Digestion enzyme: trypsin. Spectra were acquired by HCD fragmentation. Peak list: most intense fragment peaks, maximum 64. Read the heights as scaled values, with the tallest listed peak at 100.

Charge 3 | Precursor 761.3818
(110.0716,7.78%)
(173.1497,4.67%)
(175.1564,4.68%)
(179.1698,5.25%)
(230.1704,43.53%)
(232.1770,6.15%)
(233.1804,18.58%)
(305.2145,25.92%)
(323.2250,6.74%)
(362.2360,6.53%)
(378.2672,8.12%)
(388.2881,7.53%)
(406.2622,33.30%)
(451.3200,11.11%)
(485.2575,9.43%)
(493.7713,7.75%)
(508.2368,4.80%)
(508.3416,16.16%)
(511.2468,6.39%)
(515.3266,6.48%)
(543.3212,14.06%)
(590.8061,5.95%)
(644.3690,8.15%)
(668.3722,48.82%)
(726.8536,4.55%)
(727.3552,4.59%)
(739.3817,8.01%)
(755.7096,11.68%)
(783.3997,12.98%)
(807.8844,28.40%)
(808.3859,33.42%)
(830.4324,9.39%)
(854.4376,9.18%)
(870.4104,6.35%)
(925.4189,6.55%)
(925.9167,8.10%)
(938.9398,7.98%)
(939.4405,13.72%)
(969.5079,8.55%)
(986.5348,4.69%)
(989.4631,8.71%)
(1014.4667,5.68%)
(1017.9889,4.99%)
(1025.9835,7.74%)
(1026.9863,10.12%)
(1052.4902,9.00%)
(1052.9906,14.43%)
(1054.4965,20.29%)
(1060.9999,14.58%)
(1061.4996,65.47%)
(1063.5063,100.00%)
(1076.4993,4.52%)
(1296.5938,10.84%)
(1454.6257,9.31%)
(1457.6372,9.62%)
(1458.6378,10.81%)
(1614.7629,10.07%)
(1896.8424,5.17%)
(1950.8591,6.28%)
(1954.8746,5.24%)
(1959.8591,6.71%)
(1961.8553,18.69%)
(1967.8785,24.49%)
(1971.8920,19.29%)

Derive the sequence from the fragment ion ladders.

From precursor m/z 761.3818 and charge 3+, the neutral mass comes to 2281.124 Da.

The y-ion series, read from the C-terminus, with a start of 19.018 (water plus a proton):
y1 451.3200: +432.3022 = K(+304.21)
y2 508.3416: +57.0216 = G
y3 668.3722: +160.0306 = C(+57.02)
y4 783.3997: +115.0275 = D
y5 854.4376: +71.0379 = A
y6 1014.4667: +160.0291 = C(+57.02)
y ion 1296.5938: +282.1271 = residues left unassigned
Mass difference, last y ion to MH+: 985.54 = residues left unassigned

b ladder from the N-terminus, baseline proton = 1.007:
b1 406.2622: +405.2549 = T with the terminal +304.21
b2 543.3212: +137.0590 = H
b3 644.3690: +101.0478 = T
b ion 830.4324: +186.0634 = a gap that could be W, or A + D, or E + G
b ion 986.5348: +156.1024 = R
b ion 1614.7629: +628.2281 = residues left unassigned
MH+ minus water minus the last b ion: 649.36 = residues left unassigned

The steps fix (tmtpro)-THT<gap 186.0634>R<gap 282.1271>C(cam)ADC(cam)GK(tmtpro), where a mass stands for residues that they leave open.

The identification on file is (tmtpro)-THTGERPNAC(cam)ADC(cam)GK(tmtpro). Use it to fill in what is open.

186.0634: GE, 186.064 by calculation
282.1271: PNA, 282.133 by calculation
The peptide's calculated mass is 2281.119 Da.

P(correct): 99%
Assigned peaks: 451.3200 -> y1, 508.3416 -> y2, 668.3722 -> y3, 783.3997 -> y4, 854.4376 -> y5, 1014.4667 -> y6, 1296.5938 -> y9, 726.8536 -> y10(2+), 870.4104 -> y13(2+), 938.9398 -> y14(2+), 406.2622 -> b1, 543.3212 -> b2, 644.3690 -> b3, 830.4324 -> b5, 986.5348 -> b6, 493.7713 -> b6(2+), 1614.7629 -> b12, 807.8844 -> b12(2+), 969.5079 -> b6-NH3, 485.2575 -> b6-NH3(2+), 590.8061 -> b8-NH3(2+), 378.2672 -> a1, 515.3266 -> a2, 755.7096 -> precursor-NH3(3+), 110.0716 -> Imm-H, 305.2145 -> tag ion, 727.3552 -> y10(2+) isotope, 808.3859 -> b12(2+) isotope, 939.4405 -> y14(2+) isotope